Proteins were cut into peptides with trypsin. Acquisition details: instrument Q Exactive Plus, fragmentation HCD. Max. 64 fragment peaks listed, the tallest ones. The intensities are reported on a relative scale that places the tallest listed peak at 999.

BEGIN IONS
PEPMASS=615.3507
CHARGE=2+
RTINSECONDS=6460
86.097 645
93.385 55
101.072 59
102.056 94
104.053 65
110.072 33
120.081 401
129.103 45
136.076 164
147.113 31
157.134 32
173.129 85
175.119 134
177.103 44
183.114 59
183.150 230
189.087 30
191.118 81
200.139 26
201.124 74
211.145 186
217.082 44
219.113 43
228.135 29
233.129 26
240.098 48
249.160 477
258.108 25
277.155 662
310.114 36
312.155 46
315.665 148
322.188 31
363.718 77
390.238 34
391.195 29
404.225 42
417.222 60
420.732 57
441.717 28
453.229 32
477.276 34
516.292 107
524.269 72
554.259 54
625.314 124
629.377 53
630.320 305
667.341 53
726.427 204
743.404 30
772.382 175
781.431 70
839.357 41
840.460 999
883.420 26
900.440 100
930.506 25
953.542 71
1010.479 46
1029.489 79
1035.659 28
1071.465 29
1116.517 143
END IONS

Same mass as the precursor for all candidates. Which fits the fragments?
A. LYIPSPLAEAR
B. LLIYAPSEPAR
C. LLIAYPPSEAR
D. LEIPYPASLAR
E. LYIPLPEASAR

Option E. b and y ion matches: 8 for A, 1 for B, 1 for C, 1 for D and 11 for E.

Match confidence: 0.99
Peaks accounted for: 840.46 (y8) | 277.16 (b2) | 86.10 (imm L/I) | 249.16 (a2) | 630.32 (y6) | 183.15 (int IP-CO) | 211.15 (int IP) | 136.08 (imm Y) | 315.67 (y6 2+) | 175.12 (y1) | 102.06 (imm E) | 953.54 (y9) | 420.73 (y8 2+) | 404.23 (y4) | 390.24 (b3) | 477.28 (y9 2+) | 743.40 (y7)